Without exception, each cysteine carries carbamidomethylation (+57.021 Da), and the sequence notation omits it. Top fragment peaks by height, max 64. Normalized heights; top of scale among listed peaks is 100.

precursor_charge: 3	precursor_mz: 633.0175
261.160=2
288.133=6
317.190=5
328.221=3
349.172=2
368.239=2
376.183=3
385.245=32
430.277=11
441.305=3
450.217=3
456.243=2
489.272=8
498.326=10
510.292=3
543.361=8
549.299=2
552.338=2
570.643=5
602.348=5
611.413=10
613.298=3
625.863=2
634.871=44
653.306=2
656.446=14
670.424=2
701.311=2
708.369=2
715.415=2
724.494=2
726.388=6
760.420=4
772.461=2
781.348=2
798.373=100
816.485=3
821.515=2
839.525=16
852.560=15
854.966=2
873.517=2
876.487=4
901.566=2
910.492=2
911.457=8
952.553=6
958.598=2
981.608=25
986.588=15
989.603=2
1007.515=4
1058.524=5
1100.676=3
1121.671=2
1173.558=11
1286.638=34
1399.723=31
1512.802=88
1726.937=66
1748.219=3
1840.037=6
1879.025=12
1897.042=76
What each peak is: {"349.172": "y3 +SDK", "450.217": "y4 +T", "701.311": "y6 +NH", "798.373": "y7 +P", "911.457": "y8 +I", "1058.524": "y9 +F", "1173.558": "y10 +D", "1286.638": "y11 +I", "1399.723": "y12 +I", "1512.802": "y13 +L", "1726.937": "y14 +K[hydroxyisobutyryl]", "1840.037": "y15 +L", "385.245": "b3 +GLK[hydroxyisobutyryl]", "498.326": "b4 +L", "611.413": "b5 +I", "724.494": "b6 +I", "839.525": "b7 +D", "986.588": "b8 +F", "781.348": "y7-NH3", "854.966": "y14-H2O++", "821.515": "b7-H2O", "715.415": "b12-H2O++", "958.598": "a8", "1897.042": "prec", "261.160": "internal-FI", "328.221": "internal-LK[hydroxyisobutyryl]", "441.305": "internal-LK[hydroxyisobutyryl]L", "489.272": "internal-IIDF"}
Putative peptide: GLK[hydroxyisobutyryl]LIIDFIPNHTSDK (85%)
Mods: hydroxyisobutyrylation on K3
Mass error: -2.6 ppm
Intensity explained: 71%
Backbone bonds with an ion: 12 of 15
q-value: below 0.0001
Protein: Amino acid transporter heavy chain SLC3A1 (Slc3a1, Q91WV7)
Neutral mass: 1896.031 Da
Order taken from the database: N11-H12, S14-K16

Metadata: Origin (species): Mus musculus. The sample: material: kidney. Proteins were digested with trypsin. Instrument of acquisition: timsTOF Pro. Note that fragments of known charge are reported as if singly charged.